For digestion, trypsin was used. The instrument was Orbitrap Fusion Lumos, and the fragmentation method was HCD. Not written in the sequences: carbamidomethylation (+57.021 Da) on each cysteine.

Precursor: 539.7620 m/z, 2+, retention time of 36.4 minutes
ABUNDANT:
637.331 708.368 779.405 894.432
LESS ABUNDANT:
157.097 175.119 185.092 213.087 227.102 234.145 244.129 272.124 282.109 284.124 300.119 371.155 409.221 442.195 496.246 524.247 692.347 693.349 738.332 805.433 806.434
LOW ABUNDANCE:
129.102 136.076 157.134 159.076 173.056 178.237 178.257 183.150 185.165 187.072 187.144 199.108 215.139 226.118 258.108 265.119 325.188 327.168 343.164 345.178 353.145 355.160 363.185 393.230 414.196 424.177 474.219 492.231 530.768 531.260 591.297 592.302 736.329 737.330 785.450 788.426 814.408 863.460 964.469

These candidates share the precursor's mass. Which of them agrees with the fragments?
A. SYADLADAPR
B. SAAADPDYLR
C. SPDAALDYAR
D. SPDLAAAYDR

SPDAALDYAR, option C. Count the b and y ions that match: 3 for A, 3 for B, 12 for C and 7 for D.

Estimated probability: 99%
Peak identities:
175.119 → y1+
409.221 → y3+
524.247 → y4+
637.331 → y5+
708.368 → y6+
779.405 → y7+
894.432 → y8+
496.246 → y9++
185.092 → b2+
300.119 → b3+
371.155 → b4+
442.195 → b5+
282.109 → b3-H2O+
353.145 → b4-H2O+
157.097 → a2+
272.124 → a3+
343.164 → a4+
414.196 → a5+
159.076 → int. DA-CO
187.072 → int. DA
213.087 → int. PD
258.108 → int. DAA
284.124 → int. PDA
355.160 → int. PDAA
136.076 → imm. Y